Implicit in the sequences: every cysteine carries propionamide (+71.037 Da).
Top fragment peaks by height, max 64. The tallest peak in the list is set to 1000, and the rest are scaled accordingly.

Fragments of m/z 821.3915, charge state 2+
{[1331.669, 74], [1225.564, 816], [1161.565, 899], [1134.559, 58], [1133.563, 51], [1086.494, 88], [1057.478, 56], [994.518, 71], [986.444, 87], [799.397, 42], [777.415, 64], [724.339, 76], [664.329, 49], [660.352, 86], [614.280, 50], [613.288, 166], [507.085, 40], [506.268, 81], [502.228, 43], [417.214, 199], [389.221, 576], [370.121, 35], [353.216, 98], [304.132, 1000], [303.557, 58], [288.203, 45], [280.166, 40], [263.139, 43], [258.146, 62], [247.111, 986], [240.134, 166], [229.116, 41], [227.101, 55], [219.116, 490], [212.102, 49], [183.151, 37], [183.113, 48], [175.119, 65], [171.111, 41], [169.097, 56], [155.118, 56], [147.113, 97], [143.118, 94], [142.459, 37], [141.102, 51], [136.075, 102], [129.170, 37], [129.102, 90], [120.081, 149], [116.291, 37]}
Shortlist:
1) M(+15.99)VGIPAAFDMM(+15.99)LTGR (50%)
2) M(+15.99)VGIPAAFDM(+15.99)MLTGR (45%)
Protein: enoyl-CoA hydratase (HADHA, A0A3Q1NDR1); Position in protein: 199-213
Annotated peaks under the best match: 175.119 y1; 724.339 y6; 986.444 y8; 1057.478 y9; 1225.564 y11; 613.288 y11²⁺; 247.111 b2; 304.132 b3; 417.214 b4; 660.352 y6-CH4SO; 1161.565 y11-CH4SO; 1331.669 y13-CH4SO; 183.113 b2-CH4SO; 240.134 b3-CH4SO; 353.216 b4-CH4SO; 219.116 a2; 389.221 a4; 141.102 int(PA-CO); 143.118 int(GI-CO); 169.097 int(PA); 171.111 int(GI); 502.228 int(PAAFD); 120.081 immonium F

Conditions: Derived from Bos taurus. Sample details: strain: German Holstein; material: kidney cortex and medulla; medium: total mixed ration, 15% crude protein. The proteins had been digested by trypsin. Run on Q Exactive HF.